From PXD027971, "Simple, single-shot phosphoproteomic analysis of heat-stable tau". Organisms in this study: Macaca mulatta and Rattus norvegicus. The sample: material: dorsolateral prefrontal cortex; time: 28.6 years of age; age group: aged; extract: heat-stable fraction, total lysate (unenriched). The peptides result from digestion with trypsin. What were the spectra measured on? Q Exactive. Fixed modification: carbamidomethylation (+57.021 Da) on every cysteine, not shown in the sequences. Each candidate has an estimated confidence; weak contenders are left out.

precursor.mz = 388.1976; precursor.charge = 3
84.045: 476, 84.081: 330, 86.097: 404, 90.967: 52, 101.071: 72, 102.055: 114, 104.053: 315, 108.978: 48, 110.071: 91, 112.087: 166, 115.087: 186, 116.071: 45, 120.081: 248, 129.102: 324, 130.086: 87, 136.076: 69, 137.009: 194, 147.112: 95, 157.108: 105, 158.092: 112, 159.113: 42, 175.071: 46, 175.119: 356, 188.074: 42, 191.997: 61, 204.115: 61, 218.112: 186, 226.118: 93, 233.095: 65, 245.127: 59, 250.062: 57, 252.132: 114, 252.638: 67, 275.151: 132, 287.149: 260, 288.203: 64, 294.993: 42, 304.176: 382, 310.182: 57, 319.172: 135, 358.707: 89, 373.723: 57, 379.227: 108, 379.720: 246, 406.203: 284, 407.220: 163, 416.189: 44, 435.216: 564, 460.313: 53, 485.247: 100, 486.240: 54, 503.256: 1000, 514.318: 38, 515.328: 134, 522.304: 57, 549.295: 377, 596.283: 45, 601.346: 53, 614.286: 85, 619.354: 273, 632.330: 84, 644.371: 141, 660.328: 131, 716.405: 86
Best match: FRMPQPSSGR
Estimated confidence: 99%
Chemical formula: C49H79N17O14S | Calculated mass: 1161.5713 Da | Precursor mass error: -0.3 ppm | Order not shown by the fragments: F1-R2, P4-Q5, S8-G9
Explained peaks: 503.256 is y5; 435.216 is b3; 84.045 is Imm-Q-NH3; 304.176 is b2; 175.119 is y1; 104.053 is Imm-M; 406.203 is y4; 287.149 is b2-NH3; 120.081 is Imm-F; 218.112 is b3++; 112.087 is Imm-R-NH3; 407.220 is a3; 319.172 is y3; 660.328 is b5; 252.132 is y5++; 158.092 is y1-NH3; 157.108 is y1-H2O; 485.247 is y5-H2O; 226.118 is internal PQ; 614.286 is y6-NH3; 632.330 is a5; 101.071 is Imm-Q; 175.071 is internal SS